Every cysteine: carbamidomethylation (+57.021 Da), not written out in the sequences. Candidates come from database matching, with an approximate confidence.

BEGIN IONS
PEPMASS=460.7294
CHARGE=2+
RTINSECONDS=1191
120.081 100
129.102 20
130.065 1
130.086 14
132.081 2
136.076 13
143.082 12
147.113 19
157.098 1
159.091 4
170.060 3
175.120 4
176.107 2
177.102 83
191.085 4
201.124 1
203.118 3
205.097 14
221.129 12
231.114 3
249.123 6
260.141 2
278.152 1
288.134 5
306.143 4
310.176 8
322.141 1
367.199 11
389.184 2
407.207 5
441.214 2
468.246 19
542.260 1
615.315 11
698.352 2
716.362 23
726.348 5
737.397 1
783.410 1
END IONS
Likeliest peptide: GFTFTGYK 99%
Modifications: none | Calculated mass: 919.4440 Da | Precursor error: +0.3 ppm | Cleavages seen: 6 of 7 | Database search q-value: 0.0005 | Precursor neutral mass: 919.444 Da | Residues the ladder does not order: G1-F2
Peak labels: 147.113 (y1+ +K) | 310.176 (y2+ +Y) | 367.199 (y3+ +G) | 468.246 (y4+ +T) | 615.315 (y5+ +F) | 716.362 (y6+ +T) | 205.097 (b2+ +GF) | 306.143 (b3+ +T) | 129.102 (y1-H2O+) | 130.086 (y1-NH3+) | 698.352 (y6-H2O+) | 288.134 (b3-H2O+) | 177.102 (a2+) | 278.152 (a3+) | 221.129 (internal FT-CO) | 231.114 (internal FT-H2O) | 249.123 (internal FT) | 322.141 (internal TGY) | 120.081 (immonium F) | 136.076 (immonium Y)

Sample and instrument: Proteolysis was carried out with trypsin. Spectra from Q Exactive.